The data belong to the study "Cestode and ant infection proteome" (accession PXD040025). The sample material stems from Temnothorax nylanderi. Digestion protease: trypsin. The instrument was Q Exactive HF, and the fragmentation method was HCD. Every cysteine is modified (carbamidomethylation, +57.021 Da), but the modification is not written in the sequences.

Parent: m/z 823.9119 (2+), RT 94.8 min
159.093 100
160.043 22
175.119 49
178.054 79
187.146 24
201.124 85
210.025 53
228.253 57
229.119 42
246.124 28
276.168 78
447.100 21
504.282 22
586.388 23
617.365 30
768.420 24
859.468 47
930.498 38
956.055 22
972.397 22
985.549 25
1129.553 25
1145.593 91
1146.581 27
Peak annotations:
W immonium 159.093
y1 175.119
a2 201.124
b2 229.119
y2 276.168
y4 504.282
y5 617.365
y7 859.468
y8 930.498
y10 1145.593
Interpretation: DISWNTANQILDTR [almost certain, 99%]
PTMs: none
Elemental formula: C70H111N21O25
Cleavages seen: 8 of 13
Residues whose order the peaks leave open: D1-I2, S3-W4, N5-T6, N8-Q9, L11-D12